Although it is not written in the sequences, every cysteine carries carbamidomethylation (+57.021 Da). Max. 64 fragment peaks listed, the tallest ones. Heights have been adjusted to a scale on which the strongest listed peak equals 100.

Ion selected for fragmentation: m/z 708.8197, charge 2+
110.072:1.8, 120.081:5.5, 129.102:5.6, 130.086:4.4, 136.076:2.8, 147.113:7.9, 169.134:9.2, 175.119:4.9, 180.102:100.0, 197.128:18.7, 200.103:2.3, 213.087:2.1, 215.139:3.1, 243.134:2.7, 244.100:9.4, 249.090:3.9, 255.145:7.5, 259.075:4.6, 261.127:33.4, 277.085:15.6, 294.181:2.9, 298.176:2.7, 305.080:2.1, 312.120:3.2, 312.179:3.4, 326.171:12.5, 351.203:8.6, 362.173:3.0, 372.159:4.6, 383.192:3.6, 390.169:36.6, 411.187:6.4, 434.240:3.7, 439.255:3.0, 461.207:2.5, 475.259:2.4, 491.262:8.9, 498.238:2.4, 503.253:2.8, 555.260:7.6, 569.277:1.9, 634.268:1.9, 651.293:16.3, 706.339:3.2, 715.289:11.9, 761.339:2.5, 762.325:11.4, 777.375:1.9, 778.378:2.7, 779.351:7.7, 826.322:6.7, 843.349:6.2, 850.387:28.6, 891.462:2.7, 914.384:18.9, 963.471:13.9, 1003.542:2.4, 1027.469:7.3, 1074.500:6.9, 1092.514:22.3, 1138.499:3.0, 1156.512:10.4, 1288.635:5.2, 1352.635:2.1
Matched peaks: 147.11 is y1+ +K; 294.18 is y2+ +F; 351.20 is y3+ +G; 498.24 is y4+ +M[Oxidation]; 555.26 is y5+ +G; 715.29 is y6+ +C; 843.35 is y7+ +Q; 914.38 is y8+ +A; 1027.47 is y9+ +L; 1156.51 is y10+ +E; 261.13 is b2+ +LM[Oxidation]; 390.17 is b3+ +E; 503.25 is b4+ +L; 129.10 is y1-H2O+; 130.09 is y1-NH3+; 434.24 is y4-CH4SO+; 491.26 is y5-CH4SO+; 651.29 is y6-CH4SO+; 779.35 is y7-CH4SO+; 826.32 is y7-NH3+; 850.39 is y8-CH4SO+; 963.47 is y9-CH4SO+; 1092.51 is y10-CH4SO+; 1138.50 is y10-H2O+; 197.13 is b2-CH4SO+; 326.17 is b3-CH4SO+; 372.16 is b3-H2O+; 439.26 is b4-CH4SO+; 362.17 is a3+; 475.26 is a4+; 461.21 is internal-M[Oxidation]ELA; 120.08 is immonium F
Sequence: LM[Oxidation]ELAQCGM[Oxidation]GFK
Reliability: 99%
Elemental formula: C59H97N15O19S3
Theoretical neutral mass: 1415.6247 Da
Intensity explained: 58%
Backbone bonds with an ion: 10 of 11
Order taken from the database: L1-M2

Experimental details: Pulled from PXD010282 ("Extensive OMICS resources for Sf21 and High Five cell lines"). The study's record names Spodoptera frugiperda and Trichoplusia ni. Cell pellets lysed by sonication in RapiGest, reduced/alkylated, TCA precipitated, LysC/trypsin digested, HLB desalted, offline high-pH RP fractionation into 10 pooled fractions; nanoLC-MS/MS DDA HCD on Orbitrap Fusion Lumos. Sample conditions: strain: Sf21; material: cells; extract: tryptic peptides, high pH reversed-phase prefractionated; method: MaxQuant Andromeda peak list, HCD FTMS. Proteins were digested with trypsin. Fragments with a clear isotope pattern were recalculated as singly charged ions.